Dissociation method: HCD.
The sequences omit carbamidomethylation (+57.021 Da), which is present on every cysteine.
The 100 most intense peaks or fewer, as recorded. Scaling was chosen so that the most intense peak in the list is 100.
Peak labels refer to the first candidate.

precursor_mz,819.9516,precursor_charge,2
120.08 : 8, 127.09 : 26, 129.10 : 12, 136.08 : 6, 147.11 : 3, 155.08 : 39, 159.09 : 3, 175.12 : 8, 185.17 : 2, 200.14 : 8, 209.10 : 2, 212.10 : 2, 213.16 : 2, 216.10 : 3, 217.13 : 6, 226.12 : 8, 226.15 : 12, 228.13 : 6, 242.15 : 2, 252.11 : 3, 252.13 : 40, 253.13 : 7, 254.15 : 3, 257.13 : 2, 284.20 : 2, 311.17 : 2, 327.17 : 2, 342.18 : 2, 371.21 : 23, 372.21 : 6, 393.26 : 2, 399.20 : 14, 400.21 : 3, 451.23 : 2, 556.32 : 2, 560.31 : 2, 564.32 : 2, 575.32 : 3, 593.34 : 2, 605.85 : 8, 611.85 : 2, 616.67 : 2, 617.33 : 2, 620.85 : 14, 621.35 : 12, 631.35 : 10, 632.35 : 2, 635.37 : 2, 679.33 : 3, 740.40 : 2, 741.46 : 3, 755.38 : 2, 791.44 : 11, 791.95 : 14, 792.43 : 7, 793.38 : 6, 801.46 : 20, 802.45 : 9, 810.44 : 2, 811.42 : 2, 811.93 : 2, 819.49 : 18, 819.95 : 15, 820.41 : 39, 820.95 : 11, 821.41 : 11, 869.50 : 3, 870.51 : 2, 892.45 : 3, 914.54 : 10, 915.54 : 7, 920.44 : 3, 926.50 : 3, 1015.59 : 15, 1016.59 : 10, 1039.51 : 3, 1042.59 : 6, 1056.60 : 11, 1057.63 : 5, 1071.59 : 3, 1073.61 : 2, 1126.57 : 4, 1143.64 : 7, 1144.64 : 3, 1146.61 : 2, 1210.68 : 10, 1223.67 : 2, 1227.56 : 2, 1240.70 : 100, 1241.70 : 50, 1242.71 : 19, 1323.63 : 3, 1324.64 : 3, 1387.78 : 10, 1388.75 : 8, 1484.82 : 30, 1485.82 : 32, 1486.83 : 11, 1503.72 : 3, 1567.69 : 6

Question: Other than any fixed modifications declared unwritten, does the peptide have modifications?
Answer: No, nothing to report.

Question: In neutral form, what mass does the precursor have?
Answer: With 1.00728 as the proton mass, (m/z − 1.00728) × 2 = 1637.889 Da.

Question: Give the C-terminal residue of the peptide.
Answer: Arginine (R).

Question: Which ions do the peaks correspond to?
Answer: 175.12: y1 +R | 560.31: y5 | 631.35: y6 +A | 801.46: y8 +GI | 914.54: y9 +L | 1015.59: y10 +T | 1143.64: y11 +Q | 1240.70: y12 +P | 620.85: y12++ | 1387.78: y13 +F | 1484.82: y14 +P | 791.44: y15++ +P | 155.08: b2 +GP | 252.13: b3 +P | 399.20: b4 +F | 1223.67: y12-NH3 | 611.85: y12-H2O++ | 127.09: a2 | 371.21: a4 | 819.95: prec++ | 226.12: int PQ | 242.15: int GIA | 284.20: int LGI | 327.17: int PQT | 342.18: int PPF | 120.08: immonium F | 372.21: a4 isotope | 400.21: b4 isotope | 621.35: y12++ isotope | 632.35: y6 isotope | 802.45: y8 isotope | 915.54: y9 isotope | 1016.59: y10 isotope | 1144.64: y11 isotope | 1241.70: y12 isotope | 1242.71: y12 2nd isotope | 1485.82: y14 isotope | 1486.83: y14 2nd isotope

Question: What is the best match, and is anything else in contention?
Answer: GPPFPQTLGIANVATR
How sure: 99%

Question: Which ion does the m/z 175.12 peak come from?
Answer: m/z 175.12 represents y1, namely the last residue (R), charge 1+.

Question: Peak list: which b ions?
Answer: b2, b3 and b4.

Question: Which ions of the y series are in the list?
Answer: y1, y5, y6, y8, y9, y10, y11, y12, y13, y14 and y15.

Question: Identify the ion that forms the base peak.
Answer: The identity of the m/z 1240.70 peak is y12: the last 12 residues (PQTLGIANVATR), charge 1+.